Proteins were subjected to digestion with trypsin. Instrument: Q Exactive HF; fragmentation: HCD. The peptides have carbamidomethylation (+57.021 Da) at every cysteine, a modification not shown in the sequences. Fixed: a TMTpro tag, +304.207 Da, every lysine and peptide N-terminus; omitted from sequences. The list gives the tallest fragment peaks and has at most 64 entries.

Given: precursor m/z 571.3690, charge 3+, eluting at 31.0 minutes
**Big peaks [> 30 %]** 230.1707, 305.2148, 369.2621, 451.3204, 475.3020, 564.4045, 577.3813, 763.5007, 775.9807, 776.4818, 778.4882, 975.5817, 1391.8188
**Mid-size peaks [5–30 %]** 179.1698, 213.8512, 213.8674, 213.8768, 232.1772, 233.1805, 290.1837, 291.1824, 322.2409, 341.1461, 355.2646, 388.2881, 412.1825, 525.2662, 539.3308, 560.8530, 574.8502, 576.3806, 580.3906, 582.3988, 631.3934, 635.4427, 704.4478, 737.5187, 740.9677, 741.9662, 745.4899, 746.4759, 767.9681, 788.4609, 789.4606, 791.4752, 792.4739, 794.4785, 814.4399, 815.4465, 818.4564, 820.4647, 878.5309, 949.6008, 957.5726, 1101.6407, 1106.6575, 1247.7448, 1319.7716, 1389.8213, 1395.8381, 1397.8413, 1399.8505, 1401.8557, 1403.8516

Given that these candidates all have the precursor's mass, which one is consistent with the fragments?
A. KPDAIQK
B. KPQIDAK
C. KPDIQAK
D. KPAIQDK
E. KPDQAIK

Choose E, KPDQAIK. Matches (b and y ions) = 9 for A, 6 for B, 9 for C, 6 for D and 13 for E.

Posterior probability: 0.99
Peak annotations:
mz,ion
451.3204,y1
564.4045,y2
635.4427,y3
763.5007,y4
878.5309,y5
975.5817,y6
737.5187,b1
369.2621,b1(2+)
949.6008,b3
475.3020,b3(2+)
539.3308,b4(2+)
574.8502,b5(2+)
631.3934,b6(2+)
745.4899,y4-H2O
746.4759,y4-NH3
957.5726,y6-H2O
341.1461,PDQ internal
412.1825,PDQA internal
525.2662,PDQAI internal
305.2148,intact tag